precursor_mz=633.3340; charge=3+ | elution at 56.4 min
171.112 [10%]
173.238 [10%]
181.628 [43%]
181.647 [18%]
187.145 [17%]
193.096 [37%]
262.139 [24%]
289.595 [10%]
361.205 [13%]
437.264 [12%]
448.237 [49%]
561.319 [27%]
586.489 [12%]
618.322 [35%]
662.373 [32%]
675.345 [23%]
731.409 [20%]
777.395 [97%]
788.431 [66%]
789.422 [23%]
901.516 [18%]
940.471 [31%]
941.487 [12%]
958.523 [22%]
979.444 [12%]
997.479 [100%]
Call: GKFDGILGLGYDTISVDK
Certainty: confident, 99%
Mods: none | Monoisotopic mass: 1896.9833 Da | Matched intensity: 71% | Backbone bonds with an ion: 11 of 17 | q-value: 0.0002 | Protein: Saccharopepsin (PEP4, P07267) | Residues: 192-209 | Organism: Saccharomyces cerevisiae | Precursor neutral mass: 1896.980 Da | Stretches of unproven order: G1-I6, D17-K18
Ion assignments:
ion	m/z
GI internal	171.11
y2	262.14
y3	361.21
y4	448.24
y5	561.32
b6	618.32
y6	662.37
b7	731.41
y7	777.40
b8	788.43
b9	901.52
y8	940.47
b10	958.52
y9	997.48

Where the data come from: The sample was taken from Saccharomyces cerevisiae. Sample details: strain: BY4741; material: isolated vacuoles; genotype: vps35 deletion; time: stationary phase. Proteins were proteolysed with trypsin. The measurements used Orbitrap Eclipse as the mass spectrometer and HCD for fragmentation.